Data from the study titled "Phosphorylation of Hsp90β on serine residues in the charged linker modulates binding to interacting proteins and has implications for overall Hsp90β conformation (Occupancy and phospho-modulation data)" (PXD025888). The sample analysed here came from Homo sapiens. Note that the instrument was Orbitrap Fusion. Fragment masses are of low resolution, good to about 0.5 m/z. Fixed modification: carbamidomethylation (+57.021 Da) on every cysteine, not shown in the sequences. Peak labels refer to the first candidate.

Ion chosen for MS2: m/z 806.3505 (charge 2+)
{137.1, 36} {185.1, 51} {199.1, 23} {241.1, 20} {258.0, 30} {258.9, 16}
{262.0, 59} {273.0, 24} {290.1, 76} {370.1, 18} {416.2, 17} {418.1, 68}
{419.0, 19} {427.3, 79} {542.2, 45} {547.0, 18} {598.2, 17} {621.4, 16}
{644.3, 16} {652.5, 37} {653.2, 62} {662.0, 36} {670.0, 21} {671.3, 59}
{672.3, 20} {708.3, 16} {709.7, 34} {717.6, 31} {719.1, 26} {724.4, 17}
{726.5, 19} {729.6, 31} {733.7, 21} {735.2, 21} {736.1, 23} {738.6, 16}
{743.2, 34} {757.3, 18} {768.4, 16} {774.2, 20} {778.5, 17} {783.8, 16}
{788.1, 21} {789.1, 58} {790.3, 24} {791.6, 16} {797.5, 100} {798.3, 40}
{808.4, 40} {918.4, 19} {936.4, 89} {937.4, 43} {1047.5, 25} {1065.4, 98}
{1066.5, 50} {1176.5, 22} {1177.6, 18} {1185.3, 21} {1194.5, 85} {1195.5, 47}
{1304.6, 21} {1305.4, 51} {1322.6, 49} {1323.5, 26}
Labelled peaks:
y1 +R[+10.0083]: 185.1
y3 +LE: 427.3
y4 +D: 542.2
y5 +E: 671.3
y7 +EK[+8.0142]: 936.4
y8 +E: 1065.4
y9 +E: 1194.5
y9++: 598.2
y10 +Q: 1322.6
y10++: 662.0
y11++ +E: 726.5
b2 +CE: 290.1
b3 +Q: 418.1
b4 +E: 547.0
b9: 1185.3
y7-H2O: 918.4
y8-H2O: 1047.5
y9-H2O: 1176.5
y10-H2O: 1304.6
b2-NH3: 273.0
b6-NH3: 788.1
a2: 262.0
prec-H2O++: 797.5
b3 isotope: 419.0
y5 isotope: 672.3
y7 isotope: 937.4
y8 isotope: 1066.5
y9-H2O isotope: 1177.6
y9 isotope: 1195.5
y10 isotope: 1323.5
Interpretation: CEQEEEK[+8.0142]EDLER[+10.0083] (confident, 99%)
Elemental formula: C50[13C]12H100N12[15N]6O29S
Calculated monoisotopic mass: 1610.6849 Da
Error: +1.0 ppm
Protein's organism: Homo sapiens